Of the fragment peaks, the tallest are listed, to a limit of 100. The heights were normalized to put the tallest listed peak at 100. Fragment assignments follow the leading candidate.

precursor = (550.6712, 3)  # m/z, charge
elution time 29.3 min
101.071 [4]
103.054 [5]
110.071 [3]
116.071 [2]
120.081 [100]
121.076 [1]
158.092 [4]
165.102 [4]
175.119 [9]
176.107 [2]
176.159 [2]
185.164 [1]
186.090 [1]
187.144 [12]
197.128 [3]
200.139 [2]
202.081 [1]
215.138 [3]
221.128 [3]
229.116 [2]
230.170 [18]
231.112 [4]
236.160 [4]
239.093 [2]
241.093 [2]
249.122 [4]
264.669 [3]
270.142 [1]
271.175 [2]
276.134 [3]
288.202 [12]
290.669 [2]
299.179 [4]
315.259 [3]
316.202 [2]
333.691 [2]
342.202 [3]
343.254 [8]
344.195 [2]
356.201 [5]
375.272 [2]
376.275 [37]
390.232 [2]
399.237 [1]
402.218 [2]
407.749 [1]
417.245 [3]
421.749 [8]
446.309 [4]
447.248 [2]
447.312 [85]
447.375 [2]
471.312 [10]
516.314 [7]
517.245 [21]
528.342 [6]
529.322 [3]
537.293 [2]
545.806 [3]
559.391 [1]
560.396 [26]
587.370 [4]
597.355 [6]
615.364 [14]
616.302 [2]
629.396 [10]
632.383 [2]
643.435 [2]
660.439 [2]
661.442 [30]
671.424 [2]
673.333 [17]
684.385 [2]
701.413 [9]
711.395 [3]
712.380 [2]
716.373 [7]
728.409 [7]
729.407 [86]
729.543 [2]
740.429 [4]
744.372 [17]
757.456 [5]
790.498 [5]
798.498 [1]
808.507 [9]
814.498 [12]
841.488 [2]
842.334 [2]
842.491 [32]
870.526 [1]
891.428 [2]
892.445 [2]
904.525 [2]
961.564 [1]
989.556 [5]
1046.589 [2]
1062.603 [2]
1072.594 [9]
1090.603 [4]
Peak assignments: 376.275 y1 +K[+229.1629]; 447.312 y2 +A; 560.396 y3 +I; 661.442 y4 +T; 808.507 y5 +F; 343.254 b1 +[+229.1629]-L; 471.312 b2 +Q; 615.364 b4 +GS; 729.407 b5 +N; 842.491 b6 +I; 989.556 b7 +F; 1090.603 b8 +T; 643.435 y4-H2O; 790.498 y5-H2O; 597.355 b4-H2O; 711.395 b5-H2O; 712.380 b5-NH3; 1072.594 b8-H2O; 315.259 a1; 587.370 a4; 701.413 a5; 814.498 a6; 961.564 a7; 187.144 int. TI-CO; 197.128 int. TI-H2O; 202.081 int. SN; 215.138 int. TI; 221.128 int. FT-CO; 231.112 int. FT-H2O; 249.122 int. FT; 101.071 immonium Q; 120.081 immonium F; 230.170 intact tag
Interpretation: [+229.1629]-LQGSNIFTIAK[+229.1629] [0.99]
Chemical formula: C70[13C]8H130N16[15N]2O20; Precursor mass error: -0.0 ppm; Intensity explained: 69%; Cleavages seen: 9 of 10; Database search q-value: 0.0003; Neutral mass: 1648.992 Da; Residues whose order the peaks leave open: G3-S4

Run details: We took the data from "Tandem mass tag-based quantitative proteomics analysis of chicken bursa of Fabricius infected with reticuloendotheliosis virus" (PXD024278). Source organism: Gallus gallus. Conditions of this sample: strain: specific-pathogen-free chicken; material: bursa of Fabricius; fraction: 8. Cleavage enzyme: trypsin. MS instrument: Q Exactive Plus | fragmentation: HCD.